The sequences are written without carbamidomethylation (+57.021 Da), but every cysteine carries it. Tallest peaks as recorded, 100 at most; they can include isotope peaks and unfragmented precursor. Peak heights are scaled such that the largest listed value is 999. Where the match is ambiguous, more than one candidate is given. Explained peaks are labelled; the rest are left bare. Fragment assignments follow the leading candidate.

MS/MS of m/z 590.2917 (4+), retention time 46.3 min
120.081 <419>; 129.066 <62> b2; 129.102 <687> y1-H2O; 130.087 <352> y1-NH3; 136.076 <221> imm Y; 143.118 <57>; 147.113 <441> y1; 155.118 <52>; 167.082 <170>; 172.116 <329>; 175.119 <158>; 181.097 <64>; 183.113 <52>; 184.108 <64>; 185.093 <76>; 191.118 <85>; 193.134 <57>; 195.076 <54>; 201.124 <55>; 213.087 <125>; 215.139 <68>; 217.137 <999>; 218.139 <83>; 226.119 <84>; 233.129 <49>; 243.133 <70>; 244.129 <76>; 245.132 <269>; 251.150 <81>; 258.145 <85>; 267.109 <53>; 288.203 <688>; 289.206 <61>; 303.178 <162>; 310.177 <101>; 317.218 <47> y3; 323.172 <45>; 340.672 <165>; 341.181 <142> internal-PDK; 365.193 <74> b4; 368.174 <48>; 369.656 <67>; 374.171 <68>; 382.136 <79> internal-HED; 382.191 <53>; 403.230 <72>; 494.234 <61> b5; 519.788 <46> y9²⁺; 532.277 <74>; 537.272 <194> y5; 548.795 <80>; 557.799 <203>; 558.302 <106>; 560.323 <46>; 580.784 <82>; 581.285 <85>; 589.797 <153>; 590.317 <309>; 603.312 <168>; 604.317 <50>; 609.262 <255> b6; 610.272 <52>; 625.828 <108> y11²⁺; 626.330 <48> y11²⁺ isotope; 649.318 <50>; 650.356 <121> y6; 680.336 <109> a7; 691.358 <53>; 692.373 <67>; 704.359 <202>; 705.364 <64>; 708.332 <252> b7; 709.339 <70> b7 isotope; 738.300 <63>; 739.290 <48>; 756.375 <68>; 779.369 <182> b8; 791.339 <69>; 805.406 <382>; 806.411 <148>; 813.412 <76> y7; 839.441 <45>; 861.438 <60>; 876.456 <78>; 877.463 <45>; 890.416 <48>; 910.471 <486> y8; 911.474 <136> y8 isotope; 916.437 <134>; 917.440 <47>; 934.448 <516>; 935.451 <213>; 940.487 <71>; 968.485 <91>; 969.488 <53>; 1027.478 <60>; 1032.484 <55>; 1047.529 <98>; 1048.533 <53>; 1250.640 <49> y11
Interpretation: AGVHEDVAAGSNPDKPYLGM[Dioxidation]GLK (confidence 90%)
Modified residues: dioxidation on M20
Precursor error: +2.3 ppm
Intensity explained: 31%
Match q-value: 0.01
Protein: Major outer sheath protein (TDE_0405, F7IWF6)
Protein positions: 309-331
Protein's organism: Treponema denticola

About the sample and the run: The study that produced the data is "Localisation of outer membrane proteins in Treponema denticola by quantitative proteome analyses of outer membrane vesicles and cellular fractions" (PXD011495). Organism: Treponema denticola ATCC 35405. Recorded for this sample: strain: ATCC 35405. The proteins underwent trypsin digestion. Recorded with HCD fragmentation (instrument: Q Exactive).